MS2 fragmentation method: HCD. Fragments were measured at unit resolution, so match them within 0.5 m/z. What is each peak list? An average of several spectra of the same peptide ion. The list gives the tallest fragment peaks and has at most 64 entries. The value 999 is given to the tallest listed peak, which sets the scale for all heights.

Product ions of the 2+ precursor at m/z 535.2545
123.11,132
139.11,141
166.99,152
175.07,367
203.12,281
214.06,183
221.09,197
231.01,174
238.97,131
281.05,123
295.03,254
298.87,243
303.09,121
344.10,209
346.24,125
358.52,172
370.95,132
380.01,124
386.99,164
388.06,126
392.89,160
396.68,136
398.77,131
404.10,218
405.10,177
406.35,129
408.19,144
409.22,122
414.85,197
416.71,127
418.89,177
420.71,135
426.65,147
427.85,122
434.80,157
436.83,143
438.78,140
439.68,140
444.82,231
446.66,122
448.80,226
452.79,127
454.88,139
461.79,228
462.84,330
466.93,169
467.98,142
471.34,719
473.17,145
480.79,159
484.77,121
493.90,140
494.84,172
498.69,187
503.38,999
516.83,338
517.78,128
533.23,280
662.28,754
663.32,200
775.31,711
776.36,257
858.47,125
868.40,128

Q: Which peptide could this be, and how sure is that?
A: M(+15.99)M(+15.99)IEETKR
Probability: 99%

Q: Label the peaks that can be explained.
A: 175.07 [y1], 303.09 [y2], 404.10 [y3], 533.23 [y4], 662.28 [y5], 775.31 [y6], 461.79 [y7²⁺], 295.03 [b2], 408.19 [b3], 380.01 [a3], 663.32 [y5 13C], 776.36 [y6 13C]

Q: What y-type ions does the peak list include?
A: y1, y2, y3, y4, y5, y6 and y7.

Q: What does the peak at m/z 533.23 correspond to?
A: At m/z 533.23 the ion is y4, which denotes the last 4 residues (ETKR), charge 1+.

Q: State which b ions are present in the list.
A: b2 and b3.